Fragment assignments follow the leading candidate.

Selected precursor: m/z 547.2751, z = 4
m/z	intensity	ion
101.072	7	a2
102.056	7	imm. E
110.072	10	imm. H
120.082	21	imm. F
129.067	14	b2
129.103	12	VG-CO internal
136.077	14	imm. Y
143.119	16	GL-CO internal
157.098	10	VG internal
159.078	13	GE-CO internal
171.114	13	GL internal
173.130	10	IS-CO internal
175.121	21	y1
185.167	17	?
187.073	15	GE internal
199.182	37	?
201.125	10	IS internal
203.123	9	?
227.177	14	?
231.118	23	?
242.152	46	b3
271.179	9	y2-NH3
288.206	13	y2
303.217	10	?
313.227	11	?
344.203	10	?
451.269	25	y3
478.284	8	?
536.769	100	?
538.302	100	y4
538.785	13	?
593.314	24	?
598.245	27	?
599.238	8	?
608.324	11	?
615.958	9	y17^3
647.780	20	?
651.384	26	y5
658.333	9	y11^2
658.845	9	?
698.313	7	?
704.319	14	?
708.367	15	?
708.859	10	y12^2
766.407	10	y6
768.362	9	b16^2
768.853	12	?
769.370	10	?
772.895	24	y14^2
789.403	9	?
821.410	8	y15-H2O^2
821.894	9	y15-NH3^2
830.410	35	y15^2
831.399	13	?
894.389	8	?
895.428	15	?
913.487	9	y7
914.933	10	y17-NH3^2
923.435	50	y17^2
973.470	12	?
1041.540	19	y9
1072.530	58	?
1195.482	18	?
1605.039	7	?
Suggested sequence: AGLVGEDGATHHGAFDISYLR [0.99]
Chemical formula: C96H144N28O31; Share of listed intensity explained: 53%; Bonds covered: 15 of 20; Protein match: 1-deoxy-D-xylulose-5-phosphate synthase (dxs, A0A4V0YQT4); Precursor neutral mass: 2185.071 Da

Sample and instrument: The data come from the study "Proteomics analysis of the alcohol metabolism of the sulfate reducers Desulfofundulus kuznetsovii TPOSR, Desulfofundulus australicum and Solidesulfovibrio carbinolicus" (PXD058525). Sample details: material: cells; genotype: wild type; treatment: electron donor: methanol; dose: 20 mM; medium: sulfate basal medium with cobalt and vitamin B12; time: mid-exponential phase. Proteolysis was carried out with trypsin. Spectra were acquired by HCD fragmentation; the instrument was Orbitrap Exploris 480.